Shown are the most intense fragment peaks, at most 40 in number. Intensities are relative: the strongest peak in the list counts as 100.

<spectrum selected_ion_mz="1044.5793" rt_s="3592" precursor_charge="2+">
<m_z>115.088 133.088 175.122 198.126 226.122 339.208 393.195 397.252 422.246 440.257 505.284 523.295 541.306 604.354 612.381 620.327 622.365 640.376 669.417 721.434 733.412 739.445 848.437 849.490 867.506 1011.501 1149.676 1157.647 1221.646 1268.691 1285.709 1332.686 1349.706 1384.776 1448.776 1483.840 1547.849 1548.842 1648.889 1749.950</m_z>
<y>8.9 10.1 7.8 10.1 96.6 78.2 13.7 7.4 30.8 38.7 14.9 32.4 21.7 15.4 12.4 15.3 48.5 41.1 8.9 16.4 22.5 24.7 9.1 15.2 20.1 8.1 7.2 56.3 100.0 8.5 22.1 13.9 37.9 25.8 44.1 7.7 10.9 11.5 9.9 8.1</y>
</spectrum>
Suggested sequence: PQLTTVVQPLYDIGAVAM(ox)R [0.99]
Mods: oxidation on M18
Elemental formula: C93H154N24O28S
Error: +17.0 ppm
Matched intensity: 93%
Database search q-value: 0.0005
From protein: Catabolite control protein A (ccpA, A0A1D2KYW2)
Protein's organism: Brochothrix thermosphacta
Measured neutral mass: 2087.144 Da
Residues the ladder does not order: P1-Q2, P9-L10, G14-V16, A17-M18
Fragment matches:
175.122 y_1
198.126 a_2
226.122 b_2
339.208 b_3
393.195 y_3
422.246 b_4-H2O
440.257 b_4
523.295 b_5-H2O
541.306 b_5
612.381 a_6
620.327 y_6
622.365 b_6-H2O
640.376 b_6
669.417 y_7-CH4SO
721.434 b_7-H2O
733.412 y_7
739.445 b_7
848.437 y_8
849.490 b_8-H2O
867.506 b_8
1011.501 y_9
1157.647 y_11-CH4SO
1221.646 y_11
1285.709 y_12-CH4SO
1332.686 y_12-NH3
1349.706 y_12
1384.776 y_13-CH4SO
1448.776 y_13
1483.840 y_14-CH4SO
1547.849 y_14
1548.842 y_14 13C
1648.889 y_15
1749.950 y_16

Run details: The sample: material: bacterial cells; medium: meat simulation medium; time: exponential growth phase. The protein sample was treated with trypsin for digestion. The peptide ions were fragmented by HCD; the mass spectrometer was Q Exactive HF-X.